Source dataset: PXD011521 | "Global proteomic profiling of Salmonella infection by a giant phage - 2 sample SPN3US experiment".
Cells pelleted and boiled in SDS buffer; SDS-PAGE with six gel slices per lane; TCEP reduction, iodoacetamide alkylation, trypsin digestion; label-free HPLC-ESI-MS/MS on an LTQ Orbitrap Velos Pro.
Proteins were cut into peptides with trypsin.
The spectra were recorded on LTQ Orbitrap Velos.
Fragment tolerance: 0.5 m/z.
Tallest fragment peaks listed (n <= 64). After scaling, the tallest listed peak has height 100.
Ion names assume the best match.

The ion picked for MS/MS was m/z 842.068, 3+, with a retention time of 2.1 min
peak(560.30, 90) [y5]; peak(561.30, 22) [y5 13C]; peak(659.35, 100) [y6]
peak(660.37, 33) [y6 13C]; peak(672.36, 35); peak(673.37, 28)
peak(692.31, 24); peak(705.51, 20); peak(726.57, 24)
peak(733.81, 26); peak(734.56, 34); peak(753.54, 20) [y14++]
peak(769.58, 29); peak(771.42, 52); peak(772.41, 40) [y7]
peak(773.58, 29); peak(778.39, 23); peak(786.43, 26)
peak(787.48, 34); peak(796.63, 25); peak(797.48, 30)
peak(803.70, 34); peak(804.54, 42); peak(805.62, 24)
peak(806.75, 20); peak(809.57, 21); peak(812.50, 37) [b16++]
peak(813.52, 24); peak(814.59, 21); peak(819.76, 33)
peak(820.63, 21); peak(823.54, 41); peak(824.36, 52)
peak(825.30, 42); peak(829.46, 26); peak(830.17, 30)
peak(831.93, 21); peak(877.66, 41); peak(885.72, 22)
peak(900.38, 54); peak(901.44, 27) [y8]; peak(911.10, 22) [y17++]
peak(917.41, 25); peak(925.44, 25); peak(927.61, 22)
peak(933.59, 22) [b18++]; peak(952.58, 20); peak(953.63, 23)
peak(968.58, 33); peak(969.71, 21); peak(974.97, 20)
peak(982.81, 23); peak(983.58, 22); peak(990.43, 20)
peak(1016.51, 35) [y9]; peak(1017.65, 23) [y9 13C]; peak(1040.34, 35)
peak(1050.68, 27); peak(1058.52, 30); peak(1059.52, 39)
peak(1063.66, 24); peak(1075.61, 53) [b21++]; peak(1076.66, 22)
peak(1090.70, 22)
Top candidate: VDMGSTLVESAGETMDEIVNAVTR (fairly confident, 90%)
Mods: none | Molecular formula: C103H174N28O41S2 | Intensity explained: 26% | Cleavages seen: 8 of 23 | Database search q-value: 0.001 | Order not fixed by the main ion series: V1-L7, V8-S10, A11-M15, N20-A21, V22-R24